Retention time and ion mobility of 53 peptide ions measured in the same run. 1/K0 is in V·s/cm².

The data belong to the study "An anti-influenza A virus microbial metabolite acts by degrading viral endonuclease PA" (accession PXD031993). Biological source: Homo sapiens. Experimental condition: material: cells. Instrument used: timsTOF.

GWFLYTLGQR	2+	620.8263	70.8	0.934
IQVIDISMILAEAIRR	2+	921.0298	88.2	1.236
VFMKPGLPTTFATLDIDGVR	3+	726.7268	73.7	0.956
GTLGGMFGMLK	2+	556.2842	65.3	0.922
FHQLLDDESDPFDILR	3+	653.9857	73.9	0.877
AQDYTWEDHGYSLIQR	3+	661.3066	45.6	0.895
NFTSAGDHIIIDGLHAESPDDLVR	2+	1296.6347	59.2	1.345
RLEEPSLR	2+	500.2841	15.6	0.875
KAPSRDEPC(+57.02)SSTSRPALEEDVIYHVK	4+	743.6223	28.3	0.989
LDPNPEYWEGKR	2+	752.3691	32.2	1.035
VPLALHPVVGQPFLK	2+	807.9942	59.9	1.128
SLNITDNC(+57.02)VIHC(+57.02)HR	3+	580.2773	26.0	0.838
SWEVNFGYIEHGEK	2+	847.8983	53.2	1.116
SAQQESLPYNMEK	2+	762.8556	28.8	1.020
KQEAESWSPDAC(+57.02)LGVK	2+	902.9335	34.9	1.124
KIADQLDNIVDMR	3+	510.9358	50.0	0.797
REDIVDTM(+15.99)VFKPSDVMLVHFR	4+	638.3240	62.8	0.935
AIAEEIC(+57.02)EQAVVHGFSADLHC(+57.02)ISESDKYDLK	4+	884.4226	66.9	1.089
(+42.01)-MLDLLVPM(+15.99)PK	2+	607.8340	60.4	0.910
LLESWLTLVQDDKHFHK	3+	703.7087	61.1	0.944
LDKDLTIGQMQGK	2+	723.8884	26.9	1.023
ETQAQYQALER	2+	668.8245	18.2	0.950
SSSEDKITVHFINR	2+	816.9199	28.3	1.089
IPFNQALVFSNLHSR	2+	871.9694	59.0	1.167
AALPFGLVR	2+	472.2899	59.1	0.808
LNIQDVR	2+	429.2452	24.4	0.794
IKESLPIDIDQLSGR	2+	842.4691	55.6	1.102
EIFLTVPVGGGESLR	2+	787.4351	66.8	1.057
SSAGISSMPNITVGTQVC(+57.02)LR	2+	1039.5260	60.0	1.196
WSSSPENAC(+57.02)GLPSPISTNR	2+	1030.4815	44.7	1.171
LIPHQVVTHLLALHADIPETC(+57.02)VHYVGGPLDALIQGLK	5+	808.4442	82.1	1.031
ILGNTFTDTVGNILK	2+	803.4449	74.4	1.093
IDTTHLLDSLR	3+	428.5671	54.2	0.781
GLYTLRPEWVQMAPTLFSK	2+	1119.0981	78.8	1.314
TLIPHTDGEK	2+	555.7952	14.1	0.907
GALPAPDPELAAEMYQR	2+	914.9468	60.2	1.140
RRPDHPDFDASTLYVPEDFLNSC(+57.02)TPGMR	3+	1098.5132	64.6	1.100
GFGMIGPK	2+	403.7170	33.3	0.769
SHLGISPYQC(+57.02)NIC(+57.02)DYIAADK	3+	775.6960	53.7	0.914
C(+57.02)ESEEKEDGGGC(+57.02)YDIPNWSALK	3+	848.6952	50.9	0.939
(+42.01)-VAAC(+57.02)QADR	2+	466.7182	6.6	0.828
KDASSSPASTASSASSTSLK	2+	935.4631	10.2	1.184
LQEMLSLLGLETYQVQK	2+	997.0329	81.3	1.199
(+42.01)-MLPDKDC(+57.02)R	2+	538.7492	9.7	0.901
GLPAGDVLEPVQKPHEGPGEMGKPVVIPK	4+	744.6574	44.5	1.079
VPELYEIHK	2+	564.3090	29.1	0.877
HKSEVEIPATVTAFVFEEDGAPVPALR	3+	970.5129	77.5	1.047
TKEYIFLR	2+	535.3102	33.2	0.892
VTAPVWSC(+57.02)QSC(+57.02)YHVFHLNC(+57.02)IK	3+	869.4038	53.4	1.039
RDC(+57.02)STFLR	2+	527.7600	14.6	0.886
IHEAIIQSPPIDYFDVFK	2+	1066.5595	78.9	1.253
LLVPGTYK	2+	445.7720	33.4	0.804
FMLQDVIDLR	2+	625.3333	80.4	0.942